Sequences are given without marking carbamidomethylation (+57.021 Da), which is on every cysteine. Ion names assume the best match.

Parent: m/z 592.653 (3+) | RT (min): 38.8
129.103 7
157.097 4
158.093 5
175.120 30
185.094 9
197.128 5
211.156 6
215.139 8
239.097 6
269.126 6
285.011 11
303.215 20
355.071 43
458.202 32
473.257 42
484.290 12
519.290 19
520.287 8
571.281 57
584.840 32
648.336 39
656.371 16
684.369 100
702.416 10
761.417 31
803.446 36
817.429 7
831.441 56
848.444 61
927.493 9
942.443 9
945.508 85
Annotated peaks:
* 175.120 = y1 +R
* 303.215 = y2 +K
* 519.290 = y4 +SE
* 648.336 = y5 +E
* 761.417 = y6 +I
* 848.444 = y7 +S
* 945.508 = y8 +P
* 473.257 = y8++
* 458.202 = b4
* 571.281 = b5 +L
* 684.369 = b6 +L
* 831.441 = b7 +F
* 158.093 = y1-NH3
* 927.493 = y8-H2O
* 269.126 = b2-NH3
* 656.371 = a6
* 803.446 = a7
* 157.097 = int PS-CO
* 185.094 = int PS
Best hit: ERGDLLFPSIESEKR, probability 99%
Mods: none
Monoisotopic mass: 1774.9214 Da
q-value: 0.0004
From protein: Small ribosomal subunit protein eS27 (rps27, Q8T1V4)
Organism: Dictyostelium discoideum
Observed mass: 1774.937 Da

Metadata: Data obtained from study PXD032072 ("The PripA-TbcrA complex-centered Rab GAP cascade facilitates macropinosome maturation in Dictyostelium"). Species sampled: Dictyostelium discoideum. enzyme=trypsin. These are HCD spectra acquired on Q Exactive.